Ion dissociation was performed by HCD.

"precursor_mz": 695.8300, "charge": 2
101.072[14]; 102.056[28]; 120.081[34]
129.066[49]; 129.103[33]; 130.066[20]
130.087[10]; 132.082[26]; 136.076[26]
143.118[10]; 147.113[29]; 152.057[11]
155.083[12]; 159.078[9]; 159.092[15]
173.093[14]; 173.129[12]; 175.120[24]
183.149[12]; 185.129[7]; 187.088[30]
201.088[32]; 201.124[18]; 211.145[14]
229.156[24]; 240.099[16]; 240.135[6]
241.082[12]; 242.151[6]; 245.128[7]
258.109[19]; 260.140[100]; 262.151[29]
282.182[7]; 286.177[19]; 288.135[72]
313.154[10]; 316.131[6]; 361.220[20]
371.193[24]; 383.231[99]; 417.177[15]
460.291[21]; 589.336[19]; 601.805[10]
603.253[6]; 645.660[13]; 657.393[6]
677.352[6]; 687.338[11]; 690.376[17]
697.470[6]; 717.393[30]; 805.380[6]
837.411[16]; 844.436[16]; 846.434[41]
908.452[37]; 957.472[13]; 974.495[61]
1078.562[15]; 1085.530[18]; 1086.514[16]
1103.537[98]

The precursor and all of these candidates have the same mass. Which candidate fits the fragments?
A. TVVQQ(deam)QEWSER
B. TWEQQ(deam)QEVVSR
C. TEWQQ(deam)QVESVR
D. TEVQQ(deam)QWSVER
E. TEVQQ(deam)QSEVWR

Option B: TWEQQ(deam)QEVVSR. The matched b and y ions number 2 for A, 11 for B, 7 for C, 1 for D and 1 for E.

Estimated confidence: confident
Fragment annotation: a2 at 260.140 | y9 at 1103.537 | b2 at 288.135 | y8 at 974.495 | y7 at 846.434 | y6 at 717.393 | y2 at 262.151 | imm E at 102.056 | y1 at 175.120 | y4 at 460.291 | y3 at 361.220 | internal VVS at 286.177 | y5 at 589.336 | internal EQ at 258.109 | y9-18 at 1085.530 | internal EQ-18 at 240.099 | y9-17 at 1086.514 | b3 at 417.177 | imm W at 159.092 | imm Q at 101.072 | y8-17 at 957.472 | y2-17 at 245.128 | internal WE at 316.131